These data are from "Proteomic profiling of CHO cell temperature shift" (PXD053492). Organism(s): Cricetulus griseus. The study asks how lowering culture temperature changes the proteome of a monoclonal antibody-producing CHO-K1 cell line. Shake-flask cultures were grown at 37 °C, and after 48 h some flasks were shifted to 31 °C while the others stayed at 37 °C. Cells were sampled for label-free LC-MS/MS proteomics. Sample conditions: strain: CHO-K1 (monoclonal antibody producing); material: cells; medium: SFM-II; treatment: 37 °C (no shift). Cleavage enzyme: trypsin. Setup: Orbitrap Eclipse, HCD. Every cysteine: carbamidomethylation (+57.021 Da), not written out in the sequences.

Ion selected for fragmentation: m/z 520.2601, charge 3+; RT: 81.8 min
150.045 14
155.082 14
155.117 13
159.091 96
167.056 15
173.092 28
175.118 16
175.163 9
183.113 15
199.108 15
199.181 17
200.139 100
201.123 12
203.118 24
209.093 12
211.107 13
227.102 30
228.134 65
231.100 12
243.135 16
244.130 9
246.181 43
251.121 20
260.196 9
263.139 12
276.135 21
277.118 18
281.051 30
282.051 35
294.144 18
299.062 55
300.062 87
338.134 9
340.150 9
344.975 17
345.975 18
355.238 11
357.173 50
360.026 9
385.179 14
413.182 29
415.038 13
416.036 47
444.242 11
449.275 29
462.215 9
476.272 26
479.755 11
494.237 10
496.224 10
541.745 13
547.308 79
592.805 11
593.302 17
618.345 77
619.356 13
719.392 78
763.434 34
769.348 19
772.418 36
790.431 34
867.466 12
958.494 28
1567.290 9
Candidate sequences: {"NLEPEWATAATEVK": "99%"}
Precursor error: -5.8 ppm; Explained intensity: 55%; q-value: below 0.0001; Measured neutral mass: 1557.758 Da
Fragment ions: 155.082 -> AT-18 internal; 159.091 -> W immonium; 173.092 -> AT internal; 199.108 -> EP-28 internal; 200.139 -> a2; 209.093 -> EP-18 internal; 211.107 -> b2-17; 227.102 -> EP internal; 228.134 -> b2; 243.135 -> LE internal; 244.130 -> ATA internal; 246.181 -> y2; 340.150 -> b3-17; 357.173 -> b3; 413.182 -> PEW internal; 476.272 -> y4; 479.755 -> y9-18^2; 547.308 -> y5; 592.805 -> y11-18^2; 618.345 -> y6; 719.392 -> y7; 769.348 -> b6; 772.418 -> y8-18; 790.431 -> y8; 958.494 -> y9-18